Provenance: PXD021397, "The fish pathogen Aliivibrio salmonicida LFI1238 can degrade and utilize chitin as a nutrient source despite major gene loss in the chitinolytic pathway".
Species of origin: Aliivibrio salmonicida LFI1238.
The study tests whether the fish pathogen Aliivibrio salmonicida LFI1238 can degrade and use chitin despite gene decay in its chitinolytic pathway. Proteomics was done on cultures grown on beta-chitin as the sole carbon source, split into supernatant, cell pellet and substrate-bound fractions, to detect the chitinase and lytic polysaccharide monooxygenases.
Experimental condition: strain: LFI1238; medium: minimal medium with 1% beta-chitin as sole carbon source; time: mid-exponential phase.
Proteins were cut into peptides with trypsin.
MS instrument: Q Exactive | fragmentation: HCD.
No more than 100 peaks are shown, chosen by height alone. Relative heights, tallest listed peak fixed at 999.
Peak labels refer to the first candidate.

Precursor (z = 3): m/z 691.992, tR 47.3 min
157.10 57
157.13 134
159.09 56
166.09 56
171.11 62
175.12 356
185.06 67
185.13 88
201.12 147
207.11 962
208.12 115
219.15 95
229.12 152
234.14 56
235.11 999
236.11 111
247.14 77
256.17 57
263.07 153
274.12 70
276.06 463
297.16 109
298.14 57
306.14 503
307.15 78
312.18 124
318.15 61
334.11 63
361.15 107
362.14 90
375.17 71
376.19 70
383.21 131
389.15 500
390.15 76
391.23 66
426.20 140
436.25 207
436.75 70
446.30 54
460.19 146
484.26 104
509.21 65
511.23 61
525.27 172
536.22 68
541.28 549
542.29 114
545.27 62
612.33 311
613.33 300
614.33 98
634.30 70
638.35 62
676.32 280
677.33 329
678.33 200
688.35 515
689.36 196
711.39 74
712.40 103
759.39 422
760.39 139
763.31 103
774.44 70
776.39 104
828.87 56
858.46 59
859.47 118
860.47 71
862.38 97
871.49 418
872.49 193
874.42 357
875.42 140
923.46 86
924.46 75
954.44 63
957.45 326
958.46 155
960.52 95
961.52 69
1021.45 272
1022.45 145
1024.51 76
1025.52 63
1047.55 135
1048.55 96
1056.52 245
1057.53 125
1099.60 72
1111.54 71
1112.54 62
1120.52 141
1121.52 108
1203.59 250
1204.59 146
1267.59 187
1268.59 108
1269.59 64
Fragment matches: 175.12 (y1+), 312.18 (y2+), 383.21 (y3+), 484.26 (y4+), 541.28 (y5+), 688.35 (y6+), 759.39 (y7+), 874.42 (y8+), 1021.45 (y9+), 511.23 (y9++), 1120.52 (y10+), 1267.59 (y11+), 634.30 (y11++), 235.11 (b2+), 306.14 (b3+), 954.44 (b8+), 957.45 (y9-CH4SO+), 1056.52 (y10-CH4SO+), 1203.59 (y11-CH4SO+), 207.11 (a2+), 157.13 (internal-AL-CO), 185.13 (internal-AL), 201.12 (internal-DI-CO), 219.15 (internal-FV-CO), 229.12 (internal-DI), 247.14 (internal-FV), 256.17 (internal-AAL), 263.07 (internal-M(+15.99)D), 274.12 (internal-LC(+57.02)), 276.06 (internal-C(+57.02)D), 334.11 (internal-M(+15.99)DA), 362.14 (internal-VM(+15.99)D), 376.19 (internal-DIF), 389.15 (internal-LC(+57.02)D), 460.19 (internal-ALC(+57.02)D), 509.21 (internal-FVM(+15.99)D), 536.22 (internal-C(+57.02)DIF), 208.12 (a2+ isotope), 236.11 (b2+ isotope), 307.15 (b3+ isotope), 390.15 (internal-LC(+57.02)D isotope), 542.29 (y5+ isotope), 689.36 (y6+ isotope), 760.39 (y7+ isotope), 875.42 (y8+ isotope), 958.46 (y9-CH4SO+ isotope), 1022.45 (y9+ isotope), 1057.53 (y10-CH4SO+ isotope), 1121.52 (y10+ isotope), 1204.59 (y11-CH4SO+ isotope), 1268.59 (y11+ isotope), 1269.59 (y11+ 2nd isotope)
Proposed peptides:
  YAALC(+57.02)DIFVM(+15.99)DAFGTAHR 99%
Modified residues: carbamidomethylation on C5 and oxidation on M10; Matched intensity: 67%; Backbone bonds with an ion: 13 of 17; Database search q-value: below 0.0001; From protein: Phosphoglycerate kinase (pgk, B6EMW2); Protein's organism: Aliivibrio salmonicida; Order taken from the database: Y1-A2, L4-I7